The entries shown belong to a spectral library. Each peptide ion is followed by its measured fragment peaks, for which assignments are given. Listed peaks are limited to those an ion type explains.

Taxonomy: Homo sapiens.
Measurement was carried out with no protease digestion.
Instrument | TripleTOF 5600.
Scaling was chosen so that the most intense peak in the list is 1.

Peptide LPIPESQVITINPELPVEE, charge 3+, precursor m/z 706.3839
148.059|0.292 y1+,
259.088|0.980 y2-H2O+,
326.169|0.594 internal PVE,
329.182|0.185 internal TIN,
340.184|0.526 internal IPE,
341.148|0.278 internal NPE,
437.244|0.254 internal PIPE,
473.231|0.769 y4+,
541.256|0.457 internal PESQV,
586.316|0.262 y5+,
765.420|0.346 b7+,
812.394|0.202 y7+,
864.495|1.000 b8+,
977.564|0.729 b9+,
1060.603|0.595 b10-H2O+,
1078.597|0.448 b10+,
1191.713|0.307 b11+,
1288.732|0.235 b12-NH3+,
1305.737|0.865 b12+,
1627.897|0.253 b15-NH3+
Estimated probability: 0.99

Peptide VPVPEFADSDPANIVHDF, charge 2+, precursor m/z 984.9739
110.073|0.286 immonium H,
197.125|0.382 b2+,
263.111|0.252 y2-H2O+,
418.171|0.798 y3+,
517.239|0.451 y4+,
560.234|0.279 internal PEFAD,
744.355|0.256 y6+,
837.388|0.553 y15++,
855.435|0.427 b8+,
912.463|1.000 y8+,
1027.484|0.385 y9+,
1057.494|0.518 b10+,
1114.515|0.526 y10+,
1229.555|0.271 y11+,
1339.635|0.279 b13+,
1447.649|0.215 y13+,
1452.725|0.646 b14+
Estimated probability: 0.99

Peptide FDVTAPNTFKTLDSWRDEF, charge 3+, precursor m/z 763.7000
120.084|0.546 a1+,
235.110|0.319 a2+,
263.105|0.647 b2+,
295.134|0.181 y2+,
752.337|0.186 y5+,
760.375|0.184 b14-H2O++,
839.373|0.693 y6+,
869.384|0.282 y14-H2O++,
878.418|1.000 y14++,
913.939|0.580 y15++,
954.413|0.493 y7+,
964.459|0.818 y16++,
1013.998|0.365 y17++,
1062.474|0.185 b18++,
1067.484|0.324 y8+,
1168.504|0.428 y9+,
1296.641|0.793 y10+,
1443.731|0.358 y11+
Estimated probability: 0.99

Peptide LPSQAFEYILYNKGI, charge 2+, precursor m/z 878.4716
136.076|0.488 immonium Y,
295.140|0.411 internal PSQ-H2O,
313.154|0.557 internal PSQ,
317.222|0.595 y3+,
348.152|0.365 internal AFE,
384.184|0.294 internal PSQA,
440.191|0.690 internal FEY,
480.244|0.313 b5-NH3+,
497.266|0.566 b5+,
531.263|0.572 internal PSQAF,
594.325|0.583 y5+,
644.345|0.356 b6+,
707.395|0.334 y6+,
773.412|0.613 b7+,
908.450|0.481 a8+,
936.455|0.642 b8+,
966.540|0.287 y8-NH3+,
1031.542|0.438 b9-H2O+,
1049.533|1.000 b9+,
1094.586|0.297 y9-H2O+,
1259.675|0.523 y10+,
1330.701|0.315 y11+,
1439.731|0.404 b12+
Estimated probability: 0.98